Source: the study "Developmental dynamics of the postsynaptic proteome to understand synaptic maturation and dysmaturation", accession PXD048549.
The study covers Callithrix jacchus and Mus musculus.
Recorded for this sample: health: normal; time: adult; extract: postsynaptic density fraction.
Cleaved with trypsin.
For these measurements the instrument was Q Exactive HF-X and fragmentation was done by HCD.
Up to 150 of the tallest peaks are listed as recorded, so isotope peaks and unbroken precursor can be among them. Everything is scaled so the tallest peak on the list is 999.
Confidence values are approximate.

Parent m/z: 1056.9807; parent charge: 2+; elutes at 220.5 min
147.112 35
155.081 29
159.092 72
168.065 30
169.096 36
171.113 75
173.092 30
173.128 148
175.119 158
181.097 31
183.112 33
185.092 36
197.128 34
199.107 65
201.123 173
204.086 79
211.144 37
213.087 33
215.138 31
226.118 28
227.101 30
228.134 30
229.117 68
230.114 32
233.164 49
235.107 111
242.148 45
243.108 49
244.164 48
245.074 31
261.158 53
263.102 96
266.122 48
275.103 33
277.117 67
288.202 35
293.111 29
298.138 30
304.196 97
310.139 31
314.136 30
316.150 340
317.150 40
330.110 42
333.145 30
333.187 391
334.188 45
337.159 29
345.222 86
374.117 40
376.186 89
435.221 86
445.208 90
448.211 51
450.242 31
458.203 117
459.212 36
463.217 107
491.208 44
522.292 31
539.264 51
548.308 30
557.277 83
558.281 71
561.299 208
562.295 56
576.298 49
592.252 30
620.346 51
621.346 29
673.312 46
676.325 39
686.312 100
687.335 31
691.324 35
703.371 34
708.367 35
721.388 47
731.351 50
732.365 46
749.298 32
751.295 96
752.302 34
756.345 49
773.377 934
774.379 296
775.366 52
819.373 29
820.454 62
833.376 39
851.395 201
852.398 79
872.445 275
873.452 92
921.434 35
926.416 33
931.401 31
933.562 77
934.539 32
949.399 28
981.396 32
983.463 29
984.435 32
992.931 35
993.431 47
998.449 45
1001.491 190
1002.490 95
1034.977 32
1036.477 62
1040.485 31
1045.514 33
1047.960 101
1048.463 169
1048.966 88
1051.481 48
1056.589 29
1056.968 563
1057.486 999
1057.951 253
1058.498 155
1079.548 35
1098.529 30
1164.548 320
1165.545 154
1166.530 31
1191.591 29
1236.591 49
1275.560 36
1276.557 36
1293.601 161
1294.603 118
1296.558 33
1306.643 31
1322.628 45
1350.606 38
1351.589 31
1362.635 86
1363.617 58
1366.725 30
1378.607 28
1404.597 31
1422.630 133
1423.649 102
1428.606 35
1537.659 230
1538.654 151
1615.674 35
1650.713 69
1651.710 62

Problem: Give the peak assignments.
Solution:
- y1, 175.119
- y3, 333.187
- y4, 448.211
- y5, 561.299
- y6, 676.325
- y7, 773.377
- y8, 872.445
- y9, 1001.491
- y10, 1164.548
- y11, 1293.601
- y12, 1422.630
- y13, 1537.659
- b2, 201.123
- b3, 316.150
- b4, 463.217
- b5, 576.298
- b6, 691.324
- y7-NH3, 756.345
- y11-NH3, 1276.557
- b2-H2O, 183.112
- b3-H2O, 298.138
- b4-H2O, 445.208
- b6-H2O, 673.312
- b8-H2O, 931.401
- a2, 173.128
- a4, 435.221
- a5, 548.308
- precursor-NH3 2+, 1048.463
- int PD-CO, 185.092
- int VP, 197.128
- int PD, 213.087
- int LD, 229.117
- int FL-CO, 233.164
- int DF-CO, 235.107
- int DE, 245.074
- int FL, 261.158
- int DF, 263.102
- int EY-H2O, 275.103
- int EY, 293.111
- int DEE, 374.117
- int LDF, 376.186
- b3 13C, 317.150
- y3 13C, 334.188
- y7 13C, 774.379
- y8 13C, 873.452
- y9 13C, 1002.490
- precursor-NH3 2+ 13C, 1048.966
- y10 13C, 1165.545
- y11 13C, 1294.603
- y13 13C, 1538.654

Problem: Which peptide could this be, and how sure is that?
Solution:
1. SLDFLDEEYEVPDLDGTR (prob. 0.99)

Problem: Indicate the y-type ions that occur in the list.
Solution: y1, y3, y4, y5, y6, y7, y8, y9, y10, y11, y12 and y13.

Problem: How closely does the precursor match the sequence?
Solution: m/z calculated: 1056.9840. Resulting error: -3.2 ppm.

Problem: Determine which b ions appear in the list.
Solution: b2, b3, b4, b5 and b6.

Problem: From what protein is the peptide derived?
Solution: cGMP-dependent 3',5'-cyclic phosphodiesterase (Pde2a, Q922S4, Mus musculus), residues 911 to 928; it is shared, with other genes numbering 2.